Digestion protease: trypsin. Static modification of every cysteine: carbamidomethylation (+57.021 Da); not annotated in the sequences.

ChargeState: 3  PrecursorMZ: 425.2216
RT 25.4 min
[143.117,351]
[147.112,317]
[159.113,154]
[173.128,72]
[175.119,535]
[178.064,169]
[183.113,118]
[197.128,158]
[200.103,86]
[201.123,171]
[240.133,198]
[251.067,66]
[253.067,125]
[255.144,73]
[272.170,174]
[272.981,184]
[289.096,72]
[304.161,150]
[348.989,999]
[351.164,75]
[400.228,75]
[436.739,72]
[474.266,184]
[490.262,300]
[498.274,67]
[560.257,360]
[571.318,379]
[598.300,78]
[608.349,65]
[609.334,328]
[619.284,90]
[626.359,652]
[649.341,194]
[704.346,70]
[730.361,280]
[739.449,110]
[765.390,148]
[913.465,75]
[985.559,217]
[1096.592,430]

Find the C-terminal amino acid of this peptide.
The residue is arginine (R).

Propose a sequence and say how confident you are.
CQLK(+14.02)AVCQPR (prob. 90%)

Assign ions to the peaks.
175.12 [y1+] | 272.17 [y2+] | 400.23 [y3+] | 560.26 [y4+] | 730.36 [y6+] | 436.74 [y7++] | 985.56 [y8+] | 289.10 [b2+] | 255.14 [y2-NH3+] | 1096.59 [y9-NH3+] | 598.30 [b5-NH3+]